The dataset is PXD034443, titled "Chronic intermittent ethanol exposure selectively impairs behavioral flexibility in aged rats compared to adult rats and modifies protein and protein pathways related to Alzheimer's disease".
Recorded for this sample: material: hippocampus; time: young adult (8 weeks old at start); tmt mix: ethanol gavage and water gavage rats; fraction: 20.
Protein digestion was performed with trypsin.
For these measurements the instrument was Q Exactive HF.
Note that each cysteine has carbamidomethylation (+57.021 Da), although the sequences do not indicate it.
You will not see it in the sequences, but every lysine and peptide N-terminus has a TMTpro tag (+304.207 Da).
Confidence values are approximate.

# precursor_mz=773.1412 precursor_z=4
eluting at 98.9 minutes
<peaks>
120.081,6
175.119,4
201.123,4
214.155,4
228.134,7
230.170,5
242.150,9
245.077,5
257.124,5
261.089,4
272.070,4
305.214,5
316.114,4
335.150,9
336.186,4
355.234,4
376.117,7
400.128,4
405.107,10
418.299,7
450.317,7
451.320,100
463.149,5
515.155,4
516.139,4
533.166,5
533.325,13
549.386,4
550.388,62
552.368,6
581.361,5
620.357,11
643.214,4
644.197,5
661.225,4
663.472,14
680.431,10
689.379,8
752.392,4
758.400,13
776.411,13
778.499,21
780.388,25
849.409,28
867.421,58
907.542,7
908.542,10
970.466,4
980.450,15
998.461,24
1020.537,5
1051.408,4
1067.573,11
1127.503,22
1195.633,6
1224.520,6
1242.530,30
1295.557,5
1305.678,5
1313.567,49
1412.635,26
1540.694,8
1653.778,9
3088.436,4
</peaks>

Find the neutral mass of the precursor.
3088.536 Da, i.e. (m/z − 1.00728) × 4.

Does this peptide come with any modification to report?
Nope.

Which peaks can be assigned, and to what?
internal-QI-28	214.155
internal-VQ	228.134
internal-QI	242.150
internal-ED	245.077
internal-QQ	257.124
internal-ME	261.089
tag ion	305.214
internal-EDA	316.114
internal-QIL	355.234
internal-MED	376.117
internal-CED	405.107
b1	418.299
y1	451.320
internal-SMED	463.149
internal-QCED	533.166
b2	533.325
y2	550.388
b3	620.357
y3	663.472
a4	752.392
y4	778.499
b4	780.388
b5-18	849.409
b5	867.421
y5	907.542
a6	970.466
b6-18	980.450
b6	998.461
y6	1067.573
b7	1127.503
y7	1195.633
b8-18	1224.520
b8	1242.530
b9-18	1295.557
y8-18	1305.678
b9	1313.567
b10	1412.635
b11	1540.694
b12	1653.778

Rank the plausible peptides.
#1 LDSCSMEDAVQILQQCEDLVK, secure, 99%